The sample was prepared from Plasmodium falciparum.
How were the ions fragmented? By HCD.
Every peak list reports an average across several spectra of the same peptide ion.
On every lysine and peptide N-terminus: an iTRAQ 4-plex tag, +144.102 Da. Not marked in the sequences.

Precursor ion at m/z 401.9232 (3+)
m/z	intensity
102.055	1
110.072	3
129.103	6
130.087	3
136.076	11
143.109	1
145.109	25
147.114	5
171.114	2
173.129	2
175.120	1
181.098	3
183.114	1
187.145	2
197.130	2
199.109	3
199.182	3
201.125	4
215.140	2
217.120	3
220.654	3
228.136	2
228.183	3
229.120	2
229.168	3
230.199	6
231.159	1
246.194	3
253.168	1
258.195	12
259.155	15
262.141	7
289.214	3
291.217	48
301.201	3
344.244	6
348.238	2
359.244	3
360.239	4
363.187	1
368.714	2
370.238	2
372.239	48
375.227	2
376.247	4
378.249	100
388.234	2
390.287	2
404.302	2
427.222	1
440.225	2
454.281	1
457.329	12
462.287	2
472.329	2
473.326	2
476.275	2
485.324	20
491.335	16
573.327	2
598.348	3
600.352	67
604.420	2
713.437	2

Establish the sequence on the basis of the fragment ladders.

The precursor, m/z 401.9232 with charge state 3+, has neutral mass 1202.748 Da.

y ladder as read from the C-terminus, with water plus a proton (19.018) as the base:
y1 291.217: +272.199 = K(+144.10)
y2 378.249: +87.032 = S
y3 491.335: +113.086 = L/I
y4 604.420: +113.085 = L/I
Final y -> MH+: 599.34 = unidentified residues

The b ladder begins at 1.007 (a proton) and is read from the N-terminus:
b1 258.195: +257.188 = L/I with the terminal +144.10
b2 372.239: +114.044 = N
b3 485.324: +113.085 = L/I
b4 600.352: +115.028 = D
b5 713.437: +113.085 = L/I
How far from the last b ion to MH+ minus water? 472.31 = unidentified residues

It matches LNIDIISK, which is 1202.748 Da by calculation. These steps cannot tell L from I.

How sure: secure, 99%
What each peak is: y2 378.25, b4 600.35, b2 372.24, y1 291.22, whole tag 145.11, b3 485.32, y3 491.34, a3 457.33, b1 258.20, a2 344.24, a1 230.20, y2-H2O 360.24, int. IS 201.13, b5 713.44, int. IS-CO 173.13, y3-H2O 473.33, y4 604.42, int. NI 228.14, int. ID 229.12, int. IS-H2O 183.11